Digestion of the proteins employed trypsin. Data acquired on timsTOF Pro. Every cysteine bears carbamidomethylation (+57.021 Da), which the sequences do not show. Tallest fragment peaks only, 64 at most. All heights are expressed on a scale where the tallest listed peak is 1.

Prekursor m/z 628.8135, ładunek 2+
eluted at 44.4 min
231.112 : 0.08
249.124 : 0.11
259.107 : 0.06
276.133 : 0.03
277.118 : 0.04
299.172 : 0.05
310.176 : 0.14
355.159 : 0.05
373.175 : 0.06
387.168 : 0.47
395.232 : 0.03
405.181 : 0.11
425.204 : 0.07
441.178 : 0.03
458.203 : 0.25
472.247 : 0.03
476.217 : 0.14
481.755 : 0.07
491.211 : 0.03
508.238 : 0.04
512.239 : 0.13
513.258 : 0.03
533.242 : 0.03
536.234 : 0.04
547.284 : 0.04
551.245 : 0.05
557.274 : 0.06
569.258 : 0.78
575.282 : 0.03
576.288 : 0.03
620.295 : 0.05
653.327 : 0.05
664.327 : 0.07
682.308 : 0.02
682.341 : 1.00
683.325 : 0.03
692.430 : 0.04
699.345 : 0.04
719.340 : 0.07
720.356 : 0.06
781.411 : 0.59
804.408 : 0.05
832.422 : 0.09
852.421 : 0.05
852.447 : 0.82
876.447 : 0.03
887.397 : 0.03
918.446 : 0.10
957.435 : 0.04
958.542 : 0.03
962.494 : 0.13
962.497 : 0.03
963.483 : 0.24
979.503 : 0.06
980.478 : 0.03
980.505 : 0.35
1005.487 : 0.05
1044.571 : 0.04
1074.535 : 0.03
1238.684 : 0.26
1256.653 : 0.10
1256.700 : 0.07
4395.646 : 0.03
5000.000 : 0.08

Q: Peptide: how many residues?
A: 11 residues long.

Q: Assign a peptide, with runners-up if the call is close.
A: EFQAVLGSDYK (prob. 99%)

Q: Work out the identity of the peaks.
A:
- a2, 249.124
- b2-H2O, 259.107
- internal FQ, 276.133
- b2, 277.118
- internal QAV, 299.172
- y2, 310.176
- internal LGSD, 373.175
- b3-H2O, 387.168
- b3, 405.181
- y3, 425.204
- b4-H2O, 458.203
- b4, 476.217
- y9-H2O^2+, 481.755
- y4, 512.239
- y5-H2O, 551.245
- b5-H2O, 557.274
- y5, 569.258
- b5, 575.282
- precursor-NH3^2+, 620.295
- y6-H2O, 664.327
- y6, 682.341
- y7, 781.411
- b8, 832.422
- y8, 852.447
- y9-H2O, 962.494
- y9-NH3, 963.483
- y9, 980.505